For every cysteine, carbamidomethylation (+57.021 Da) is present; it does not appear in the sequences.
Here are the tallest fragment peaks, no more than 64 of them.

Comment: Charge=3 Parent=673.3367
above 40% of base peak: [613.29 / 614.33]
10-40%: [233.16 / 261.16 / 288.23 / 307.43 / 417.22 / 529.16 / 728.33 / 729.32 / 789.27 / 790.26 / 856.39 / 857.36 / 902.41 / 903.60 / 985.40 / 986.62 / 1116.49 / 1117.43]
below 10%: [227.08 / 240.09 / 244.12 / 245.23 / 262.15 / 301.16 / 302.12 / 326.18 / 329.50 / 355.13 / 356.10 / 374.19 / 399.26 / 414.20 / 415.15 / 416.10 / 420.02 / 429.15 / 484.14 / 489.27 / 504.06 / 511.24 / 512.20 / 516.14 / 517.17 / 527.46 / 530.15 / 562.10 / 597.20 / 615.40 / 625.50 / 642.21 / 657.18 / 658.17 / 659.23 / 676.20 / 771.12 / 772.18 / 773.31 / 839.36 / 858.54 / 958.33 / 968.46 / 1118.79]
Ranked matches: {"IFIDGENIMEQDPVELR": "confident"}
Theoretical neutral mass: 2016.9826 Da | Share of listed intensity explained: 66% | Protein match: Glycine betaine/carnitine/choline transport ATP-binding protein OpuCA (opuCA, O34992) | Position in protein: 59-75 | Observed mass: 2016.988 Da | Residues the ladder does not order: I1-F2, G5-N7, L16-R17
Peak assignments: 233.16 a2; 244.12 b2-NH3; 261.16 b2; 288.23 y2; 307.43 y5²⁺; 374.19 b3; 399.26 y3-H2O; 417.22 y3; 489.27 b4; 516.14 y4; 613.29 y5; 614.33 y5 isotope; 728.33 y6; 729.32 y6 isotope; 789.27 b7; 790.26 b7 isotope; 839.36 y7-NH3; 856.39 y7; 857.36 y7 isotope; 902.41 b8; 968.46 y8-NH3; 985.40 y8; 1116.49 y9; 1117.43 y9 isotope

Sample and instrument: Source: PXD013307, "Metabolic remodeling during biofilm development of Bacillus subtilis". The sample comes from Bacillus subtilis subsp. subtilis NCIB 3610 = ATCC 6051 = DSM 10. Sample conditions: strain: NCIB 3610; material: pellicle biofilm cells; time: 32 h. Digestion enzyme: trypsin. Precursors were fragmented using HCD. The fragment scans are low resolution (about ±0.5 m/z).